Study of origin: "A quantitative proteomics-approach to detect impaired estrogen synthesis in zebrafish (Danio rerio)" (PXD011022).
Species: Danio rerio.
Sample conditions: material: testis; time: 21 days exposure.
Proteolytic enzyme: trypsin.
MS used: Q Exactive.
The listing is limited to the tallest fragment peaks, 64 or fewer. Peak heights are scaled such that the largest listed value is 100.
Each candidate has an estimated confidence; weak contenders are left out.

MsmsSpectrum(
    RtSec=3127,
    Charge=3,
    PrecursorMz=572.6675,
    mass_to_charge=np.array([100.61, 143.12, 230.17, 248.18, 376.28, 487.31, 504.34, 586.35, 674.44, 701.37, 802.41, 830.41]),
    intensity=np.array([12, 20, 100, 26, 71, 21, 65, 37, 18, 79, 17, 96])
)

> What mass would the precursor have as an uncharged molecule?
1714.981 Da, i.e. (m/z − 1.00728) × 3.

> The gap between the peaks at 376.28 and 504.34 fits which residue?
Between the peaks lies a gap of 128.06, matching glutamine (Q), for which the residue mass is 128.06.

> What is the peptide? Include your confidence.
1. (tmt)-QLDDELVGLQK(tmt): 0.99

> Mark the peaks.
230.17	intact tag
376.28	y1
487.31	y2-NH3
504.34	y2
586.35	b3
674.44	y4
701.37	b4
802.41	a5
830.41	b5

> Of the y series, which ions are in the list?
y1, y2 and y4.

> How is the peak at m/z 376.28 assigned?
Identity of m/z 376.28: y1 - the last residue (K), charge 1+.

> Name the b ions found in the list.
b3, b4 and b5.

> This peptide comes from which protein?
Tropomyosin alpha-1 chain (tpm4a, Q5U3J6), residues 38 to 48.